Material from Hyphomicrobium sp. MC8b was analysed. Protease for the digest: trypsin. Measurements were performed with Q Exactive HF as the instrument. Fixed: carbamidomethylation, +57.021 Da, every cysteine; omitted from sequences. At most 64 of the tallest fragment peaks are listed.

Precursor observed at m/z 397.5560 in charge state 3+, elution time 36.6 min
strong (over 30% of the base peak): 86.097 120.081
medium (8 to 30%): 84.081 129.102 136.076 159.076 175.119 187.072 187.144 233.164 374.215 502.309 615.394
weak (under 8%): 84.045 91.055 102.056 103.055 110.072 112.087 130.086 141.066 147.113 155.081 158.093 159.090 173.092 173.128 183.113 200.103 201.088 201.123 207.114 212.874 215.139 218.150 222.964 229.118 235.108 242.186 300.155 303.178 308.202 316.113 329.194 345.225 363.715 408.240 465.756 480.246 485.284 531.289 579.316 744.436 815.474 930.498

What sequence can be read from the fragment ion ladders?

The precursor m/z of 397.5560 at charge 3+ translates to a neutral mass of 1189.646 Da.

y ladder, read from the C-terminal end, beginning with water plus a proton (19.018):
y1 175.119: +156.101 = R
y2 303.178: +128.059 = Q
y3 374.215: +71.037 = A
y4 502.309: +128.094 = K
y5 615.394: +113.085 = L/I
y6 744.436: +129.042 = E
y7 815.474: +71.038 = A
y8 930.498: +115.024 = D
MH+ exceeds the last y ion by 260.16, corresponding to possibly F + L/I (order not shown)

What the steps support is <gap 260.16>DAELKAQR; they leave the rest open. L stands for leucine or isoleucine, which have the same mass.

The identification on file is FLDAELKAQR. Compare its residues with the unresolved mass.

260.16: FL, 260.152 by calculation
Whole peptide: calculated 1189.646 Da, measured 1189.646.

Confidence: confident, 99%
Peak identities: {"175.119": "y1", "303.178": "y2", "374.215": "y3", "502.309": "y4", "615.394": "y5", "308.202": "y5^2", "744.436": "y6", "815.474": "y7", "408.240": "y7^2", "930.498": "y8", "465.756": "y8^2", "158.093": "y1-NH3", "485.284": "y4-NH3", "363.715": "y6-H2O^2", "233.164": "a2", "159.076": "int DA-CO", "173.092": "int AE-CO", "187.072": "int DA", "200.103": "int AQ", "201.088": "int AE", "201.123": "int LD-CO", "229.118": "int LD", "242.186": "int LK", "300.155": "int LDA", "316.113": "int DAE", "84.045": "E-H2O immonium", "84.081": "K-NH3 immonium", "86.097": "L/I immonium", "102.056": "E immonium", "112.087": "R-NH3 immonium", "120.081": "F immonium"}